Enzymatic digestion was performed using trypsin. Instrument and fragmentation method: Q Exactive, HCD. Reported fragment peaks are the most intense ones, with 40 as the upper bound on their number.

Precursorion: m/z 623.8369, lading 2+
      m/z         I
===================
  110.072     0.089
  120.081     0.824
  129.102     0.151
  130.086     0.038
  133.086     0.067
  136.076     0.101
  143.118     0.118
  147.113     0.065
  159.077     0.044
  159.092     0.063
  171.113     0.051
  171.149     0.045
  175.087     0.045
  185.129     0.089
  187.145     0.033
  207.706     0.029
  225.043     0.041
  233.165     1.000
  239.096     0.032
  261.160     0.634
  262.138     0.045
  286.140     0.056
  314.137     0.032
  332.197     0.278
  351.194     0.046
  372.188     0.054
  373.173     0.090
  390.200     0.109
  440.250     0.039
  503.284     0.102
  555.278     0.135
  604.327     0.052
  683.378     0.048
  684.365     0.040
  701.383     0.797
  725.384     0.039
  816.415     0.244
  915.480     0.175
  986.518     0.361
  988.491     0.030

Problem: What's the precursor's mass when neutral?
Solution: It comes to 1245.659 Da, via (m/z − 1.00728) × 2.

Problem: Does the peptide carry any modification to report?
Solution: No modifications to list.

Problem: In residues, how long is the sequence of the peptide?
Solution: It has 11 residues.

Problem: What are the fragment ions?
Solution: 233.165 = a2; 120.081 = immonium F; 701.383 = y6; 261.160 = b2; 986.518 = y9; 332.197 = b3; 816.415 = y7; 915.480 = y8; 129.102 = y1-H2O; 555.278 = internal-PTLQD; 143.118 = internal-AV-CO; 390.200 = y3; 503.284 = y4; 373.173 = y3-NH3; 185.129 = internal-LA; 147.113 = y1; 286.140 = internal-AVD; 372.188 = y3-H2O; 604.327 = y5; 171.113 = internal-AV; 683.378 = y6-H2O; 351.194 = y6++; 262.138 = y2; 684.365 = y6-NH3; 440.250 = internal-PTLQ; 130.086 = y1-NH3; 314.137 = internal-DPT

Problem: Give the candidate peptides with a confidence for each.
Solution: FLAVDPTLQDK
Assignment confidence: 99%
Other possibilities: nothing close

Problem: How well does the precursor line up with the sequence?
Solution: Error in ppm: -1.0 (calculated m/z 623.8375).